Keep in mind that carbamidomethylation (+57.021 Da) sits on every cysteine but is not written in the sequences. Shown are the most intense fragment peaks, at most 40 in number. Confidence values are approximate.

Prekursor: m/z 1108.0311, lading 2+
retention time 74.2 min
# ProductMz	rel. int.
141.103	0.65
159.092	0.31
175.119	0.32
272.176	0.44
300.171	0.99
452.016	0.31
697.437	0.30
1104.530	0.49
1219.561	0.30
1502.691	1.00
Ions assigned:
y1+ +R: 175.119
y6+: 697.437
y9+ +CSC: 1104.530
y10+ +D: 1219.561
y12+ +PW: 1502.691
b2+ +LW: 300.171
a2+: 272.176
Imm-W: 159.092
First choice: LWLEGNPWDCSCPLQALR (0.90)
Molecular formula: C98H147N27O28S2; Monoisotopic mass: 2214.0350 Da; Cleavages seen: 6 of 17; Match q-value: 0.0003; Protein's organism: Equus caballus; Measured neutral mass: 2214.048 Da; Residues whose order the peaks leave open: L1-W2, L3-N6, P7-W8, C10-C12, P13-L17

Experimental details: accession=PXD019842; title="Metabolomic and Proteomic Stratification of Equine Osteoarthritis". Sample organism: Equus caballus. Experimental condition: material: synovial fluid; extract: ProteoMiner depleted. Digestion: trypsin. These spectra were measured on Q Exactive.